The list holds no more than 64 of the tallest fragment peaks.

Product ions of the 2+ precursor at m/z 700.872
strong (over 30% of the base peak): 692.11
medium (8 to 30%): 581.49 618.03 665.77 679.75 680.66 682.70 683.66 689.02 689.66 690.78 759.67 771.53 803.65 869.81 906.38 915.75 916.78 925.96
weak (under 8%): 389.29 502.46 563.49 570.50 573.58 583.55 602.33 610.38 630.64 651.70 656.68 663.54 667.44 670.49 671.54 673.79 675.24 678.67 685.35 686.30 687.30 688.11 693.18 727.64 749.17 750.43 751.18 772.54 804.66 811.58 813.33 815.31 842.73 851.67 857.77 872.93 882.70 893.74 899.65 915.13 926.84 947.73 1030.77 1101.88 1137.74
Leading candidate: QGNANLVMALAGNK [99%]
PTMs: none
Molecular formula: C58H101N19O19S
Cleavages seen: 6 of 13
From protein: Rab family GTPase (Rab5-1, D8SWR5)
Taxon: Selaginella moellendorffii
Neutral mass: 1399.729 Da
Residues the ladder does not order: Q1-N3, N5-L6, V7-M8, A11-K14
Peak identities: 389.29 = y4 | 502.46 = y5 | 570.50 = a6 | 573.58 = y6 | 581.49 = b6-NH3 | 680.66 = b7-NH3 | 692.11 = p-H2O²⁺ | 803.65 = y8 | 804.66 = y8 13C | 811.58 = b8-NH3 | 882.70 = b9-NH3 | 1030.77 = y10 | 1101.88 = y11

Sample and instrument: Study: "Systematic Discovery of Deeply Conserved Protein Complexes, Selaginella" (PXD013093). Organism of origin: Selaginella moellendorffii. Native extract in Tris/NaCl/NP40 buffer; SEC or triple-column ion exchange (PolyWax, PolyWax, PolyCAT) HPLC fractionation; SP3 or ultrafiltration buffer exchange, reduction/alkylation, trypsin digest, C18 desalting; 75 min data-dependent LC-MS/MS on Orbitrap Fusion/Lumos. The sample: run type: fraction series; material: green tissue; extract: native protein extract, size exclusion chromatography; fraction: SEC fraction 20. Proteolysis: trypsin. Measurements were performed with Orbitrap Fusion Lumos as the instrument. Fragment masses are of low resolution, good to about 0.5 m/z.